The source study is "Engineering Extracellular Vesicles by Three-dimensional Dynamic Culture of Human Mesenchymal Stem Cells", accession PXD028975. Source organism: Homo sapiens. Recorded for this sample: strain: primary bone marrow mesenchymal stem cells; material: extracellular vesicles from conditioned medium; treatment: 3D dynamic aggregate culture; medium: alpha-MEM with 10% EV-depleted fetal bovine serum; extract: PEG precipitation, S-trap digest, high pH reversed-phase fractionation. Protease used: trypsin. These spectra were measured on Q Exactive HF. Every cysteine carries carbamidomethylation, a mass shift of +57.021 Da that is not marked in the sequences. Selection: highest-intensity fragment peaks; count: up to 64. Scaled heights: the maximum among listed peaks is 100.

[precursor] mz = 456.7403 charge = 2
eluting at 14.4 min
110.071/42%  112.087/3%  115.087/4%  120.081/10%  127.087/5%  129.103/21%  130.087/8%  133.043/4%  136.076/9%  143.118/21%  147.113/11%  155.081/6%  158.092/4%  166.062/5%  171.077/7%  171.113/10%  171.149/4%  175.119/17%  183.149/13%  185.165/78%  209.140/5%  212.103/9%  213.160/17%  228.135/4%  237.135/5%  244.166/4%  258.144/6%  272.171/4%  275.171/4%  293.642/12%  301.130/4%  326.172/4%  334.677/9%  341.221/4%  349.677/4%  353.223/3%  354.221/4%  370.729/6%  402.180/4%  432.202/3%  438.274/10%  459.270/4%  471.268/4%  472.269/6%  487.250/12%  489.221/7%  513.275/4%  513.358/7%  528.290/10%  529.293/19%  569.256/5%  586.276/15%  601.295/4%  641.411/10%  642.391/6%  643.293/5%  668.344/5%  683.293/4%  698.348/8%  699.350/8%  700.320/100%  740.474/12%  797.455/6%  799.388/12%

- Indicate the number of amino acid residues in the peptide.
  Residue count: 9.

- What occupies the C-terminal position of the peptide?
  The residue is arginine (R).

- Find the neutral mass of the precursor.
  911.466 Da, found by subtracting 1.00728 from the m/z and multiplying the difference by 2.

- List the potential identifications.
  LVGGPGPCR 99%

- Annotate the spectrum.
  112.087 is R-17 immonium, 127.087 is internal GP-28, 133.043 is C(cam) immonium, 155.081 is internal GP, 158.092 is y1-17, 175.119 is y1, 185.165 is a2, 212.103 is internal GGP, 213.160 is b2, 293.642 is y5(2+), 432.202 is y3, 489.221 is y4, 569.256 is y5-17, 586.276 is y5, 643.293 is y6, 683.293 is y7-17, 700.320 is y7, 799.388 is y8

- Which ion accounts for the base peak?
  m/z 700.320 represents y7, namely the last 7 residues (GGPGPCR), charge 1+.